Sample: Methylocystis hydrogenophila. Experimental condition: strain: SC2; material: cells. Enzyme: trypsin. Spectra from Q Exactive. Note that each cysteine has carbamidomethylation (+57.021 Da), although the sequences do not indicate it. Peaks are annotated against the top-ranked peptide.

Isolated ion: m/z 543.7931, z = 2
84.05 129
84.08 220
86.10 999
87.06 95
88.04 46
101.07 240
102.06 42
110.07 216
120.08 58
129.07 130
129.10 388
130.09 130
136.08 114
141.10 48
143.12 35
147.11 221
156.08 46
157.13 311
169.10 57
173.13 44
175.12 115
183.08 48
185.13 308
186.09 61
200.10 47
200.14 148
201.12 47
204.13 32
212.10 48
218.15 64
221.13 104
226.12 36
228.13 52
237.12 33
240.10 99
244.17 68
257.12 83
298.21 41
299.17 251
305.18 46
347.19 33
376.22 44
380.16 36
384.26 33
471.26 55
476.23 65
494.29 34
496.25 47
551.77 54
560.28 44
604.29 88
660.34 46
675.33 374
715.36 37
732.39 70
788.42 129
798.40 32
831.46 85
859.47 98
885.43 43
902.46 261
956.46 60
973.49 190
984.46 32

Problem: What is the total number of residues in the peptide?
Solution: 10 residues.

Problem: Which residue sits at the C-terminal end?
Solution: It is lysine (K).

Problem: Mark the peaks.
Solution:
Imm-E-18: 84.05
Imm-K-17: 84.08
Imm-L/I: 86.10
Imm-N: 87.06
Imm-Q: 101.07
Imm-E: 102.06
y_1-18: 129.10
y_1-17: 130.09
y_1: 147.11
a_2: 157.13
b_2: 185.13
internal-AN: 186.09
internal-AQ: 200.10
y_2-18: 200.14
y_2-17: 201.12
y_2: 218.15
internal-NL: 228.13
b_3: 299.17
y_3: 347.19
y_4: 476.23
y_5: 604.29
y_6: 675.33
y_7: 788.42
y_8-17: 885.43
y_8: 902.46
y_9-17: 956.46
y_9: 973.49

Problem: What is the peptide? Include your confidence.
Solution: IANLAQEEAK [confident, 99%]

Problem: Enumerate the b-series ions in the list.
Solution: b2 and b3.

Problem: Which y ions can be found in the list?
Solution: y1, y2, y3, y4, y5, y6, y7, y8 and y9.

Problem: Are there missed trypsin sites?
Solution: No site was missed.